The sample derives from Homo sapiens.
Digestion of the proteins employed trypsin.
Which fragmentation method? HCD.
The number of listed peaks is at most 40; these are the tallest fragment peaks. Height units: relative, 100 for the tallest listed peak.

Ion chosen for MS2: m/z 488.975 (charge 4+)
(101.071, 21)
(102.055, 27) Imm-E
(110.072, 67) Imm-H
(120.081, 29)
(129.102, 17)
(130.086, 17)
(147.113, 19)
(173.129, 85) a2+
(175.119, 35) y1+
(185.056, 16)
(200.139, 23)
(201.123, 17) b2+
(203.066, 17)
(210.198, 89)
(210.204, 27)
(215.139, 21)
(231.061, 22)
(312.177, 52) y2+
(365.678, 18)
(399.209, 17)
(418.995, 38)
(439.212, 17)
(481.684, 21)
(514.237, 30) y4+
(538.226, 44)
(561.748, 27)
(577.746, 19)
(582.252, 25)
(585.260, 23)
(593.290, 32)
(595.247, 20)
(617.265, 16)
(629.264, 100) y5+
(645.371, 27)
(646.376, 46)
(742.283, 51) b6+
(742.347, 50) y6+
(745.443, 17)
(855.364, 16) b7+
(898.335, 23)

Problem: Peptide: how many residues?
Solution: Length: 16 residues.

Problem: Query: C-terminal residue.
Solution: Arginine (R).

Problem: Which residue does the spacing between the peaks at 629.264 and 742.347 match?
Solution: Taking the difference yields 113.083, in agreement with leucine or isoleucine (L/I), residue mass 113.084.

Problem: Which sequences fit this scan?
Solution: SLC[+57.0215]HDEIENLLDSDHR
Assignment confidence: high
Other candidates: none close

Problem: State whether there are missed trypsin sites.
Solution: None were missed.

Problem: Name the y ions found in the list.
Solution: y1, y2, y4, y5 and y6.

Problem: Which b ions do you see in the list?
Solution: b2, b6 and b7.

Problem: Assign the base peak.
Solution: Assignment for m/z 629.264: y5+, i.e. the last 5 residues (DSDHR), charge 1+.